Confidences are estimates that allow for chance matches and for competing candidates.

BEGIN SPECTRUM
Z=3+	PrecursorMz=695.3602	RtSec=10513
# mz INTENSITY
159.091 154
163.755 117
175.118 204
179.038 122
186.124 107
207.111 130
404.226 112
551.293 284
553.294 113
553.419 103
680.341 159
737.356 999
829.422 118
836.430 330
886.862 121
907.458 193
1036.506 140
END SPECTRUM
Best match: GKDLTIVSSFEAVGEFTAGR
Posterior probability: 0.90
Lower-ranked matches: none close
PTMs: none
Calculated monoisotopic mass: 2083.0586 Da
Precursor error: +0.1 ppm
Intensity explained: 72%
Bond coverage: 9 of 19
Organism: Cupriavidus metallidurans
Observed mass: 2083.059 Da
Residues the ladder does not order: G1-K2, D3-F10, T17-G19
Peaks accounted for: y7 (737.356); y8 (836.430); y5 (551.293); y1 (175.118); y9 (907.458); y6 (680.341); y10 (1036.506); y4 (404.226); b2 (186.124)

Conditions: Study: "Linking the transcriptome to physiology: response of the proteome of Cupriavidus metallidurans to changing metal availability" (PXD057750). The material is from Cupriavidus metallidurans CH34. Sample details: medium: Tris-buffered mineral salt medium with sodium gluconate. Protease used: trypsin. Mass spectrometer Orbitrap Exploris 480, fragmentation HCD.